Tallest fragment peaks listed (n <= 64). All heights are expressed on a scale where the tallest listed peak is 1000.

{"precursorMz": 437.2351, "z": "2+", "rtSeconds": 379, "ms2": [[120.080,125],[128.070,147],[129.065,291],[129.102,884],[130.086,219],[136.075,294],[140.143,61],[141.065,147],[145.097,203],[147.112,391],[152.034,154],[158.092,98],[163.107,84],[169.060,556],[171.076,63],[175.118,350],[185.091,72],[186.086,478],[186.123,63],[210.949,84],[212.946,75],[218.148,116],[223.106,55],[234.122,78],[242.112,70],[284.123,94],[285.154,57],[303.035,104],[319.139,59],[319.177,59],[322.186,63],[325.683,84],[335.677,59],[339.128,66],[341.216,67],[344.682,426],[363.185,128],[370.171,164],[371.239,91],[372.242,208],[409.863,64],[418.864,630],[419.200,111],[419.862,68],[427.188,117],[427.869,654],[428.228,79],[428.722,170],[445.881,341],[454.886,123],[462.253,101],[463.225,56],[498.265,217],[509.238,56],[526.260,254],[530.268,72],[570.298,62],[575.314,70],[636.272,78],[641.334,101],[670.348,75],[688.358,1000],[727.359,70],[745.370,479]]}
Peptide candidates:
1) KGPEVSEK 99%
Mods: none | Formula: C37H64N10O14 | Calculated monoisotopic mass: 872.4603 Da | Mass error: -5.4 ppm | Bonds covered: 5 of 7 | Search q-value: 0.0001 | Source protein: Titin (Ttn, A2ASS6) | Measured neutral mass: 872.456 Da | Residues whose order the peaks leave open: P3-E4, S6-E7
Fragment ions:
129.102	y1-H2O
130.086	y1-NH3
147.112	y1
186.123	b2
284.123	int. GPE
335.677	y6-H2O(2+)
344.682	y6(2+)
363.185	y3
428.228	p-H2O(2+)
428.722	p-NH3(2+)
462.253	y4
727.359	b7
745.370	y7

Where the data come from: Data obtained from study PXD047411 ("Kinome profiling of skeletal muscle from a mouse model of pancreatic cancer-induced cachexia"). The sample was obtained from Mus musculus. Sample details: strain: C57BL/6J; material: quadriceps muscle; extract: multiplexed kinase inhibitor bead enrichment. Enzymatic digestion was performed using trypsin. For these measurements the instrument was Q Exactive HF and fragmentation was done by HCD.